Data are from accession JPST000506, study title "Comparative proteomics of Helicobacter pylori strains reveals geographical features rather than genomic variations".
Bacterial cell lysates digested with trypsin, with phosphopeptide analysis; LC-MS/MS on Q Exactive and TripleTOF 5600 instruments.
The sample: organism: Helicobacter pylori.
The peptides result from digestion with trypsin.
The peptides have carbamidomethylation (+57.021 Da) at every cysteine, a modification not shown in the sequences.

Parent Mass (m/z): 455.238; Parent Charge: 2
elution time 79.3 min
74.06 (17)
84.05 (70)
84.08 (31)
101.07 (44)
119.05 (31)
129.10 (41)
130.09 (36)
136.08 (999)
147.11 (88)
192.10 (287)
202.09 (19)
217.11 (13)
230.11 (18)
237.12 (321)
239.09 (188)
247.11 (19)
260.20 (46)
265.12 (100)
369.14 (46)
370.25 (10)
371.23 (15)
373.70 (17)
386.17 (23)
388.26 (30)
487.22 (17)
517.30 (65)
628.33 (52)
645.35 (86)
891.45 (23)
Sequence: YTQEQIK
Probability correct: 0.99
Elemental formula: C40H64N10O14
Stretches of unproven order: none
Peaks accounted for: 147.11 = y1, 260.20 = y2, 388.26 = y3, 517.30 = y4, 645.35 = y5, 373.70 = y6²⁺, 265.12 = b2, 129.10 = y1-H2O, 130.09 = y1-NH3, 370.25 = y3-H2O, 371.23 = y3-NH3, 628.33 = y5-NH3, 247.11 = b2-H2O, 237.12 = a2, 230.11 = int. TQ, 386.17 = int. QEQ, 487.22 = int. TQEQ, 74.06 = imm. T, 84.05 = imm. E-H2O, 84.08 = imm. K-NH3, 101.07 = imm. Q, 136.08 = imm. Y